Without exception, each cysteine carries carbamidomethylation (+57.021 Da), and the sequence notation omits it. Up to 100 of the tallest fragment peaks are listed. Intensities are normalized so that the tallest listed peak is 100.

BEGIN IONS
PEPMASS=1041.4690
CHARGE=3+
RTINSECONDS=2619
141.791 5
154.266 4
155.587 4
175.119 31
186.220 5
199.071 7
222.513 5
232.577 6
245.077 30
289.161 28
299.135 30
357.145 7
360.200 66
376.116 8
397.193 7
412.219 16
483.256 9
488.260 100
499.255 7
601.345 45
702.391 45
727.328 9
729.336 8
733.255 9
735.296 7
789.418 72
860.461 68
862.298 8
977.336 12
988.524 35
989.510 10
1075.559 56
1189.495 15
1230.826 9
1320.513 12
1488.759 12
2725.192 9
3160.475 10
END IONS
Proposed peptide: SGEDESQEDVLMDEAPSNLSQASTLQANR via the M+1 peak - 85%; or another sequence or form - 15%
Modified residues: none
Formula: C124H201N37O55S
Backbone bonds with an ion: 15 of 28
Protein: E3 ubiquitin-protein ligase HUWE1 (HUWE1, Q7Z6Z7)
Species: Homo sapiens
What each peak is: y1 at 175.119; int(ED) at 245.077; y2 at 289.161; int(PSN) at 299.135; y3 at 360.200; int(MDE) at 376.116; int(PSNL) at 412.219; y4 at 488.260; int(PSNLS) at 499.255; y5 at 601.345; y6 at 702.391; b7 at 733.255; y7 at 789.418; y8 at 860.461; b8 at 862.298; b9 at 977.336; y9 at 988.524; y10 at 1075.559; b11 at 1189.495; b12 at 1320.513

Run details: The sample was obtained from Homo sapiens. Digested with trypsin. Tandem mass spectra were obtained by HCD.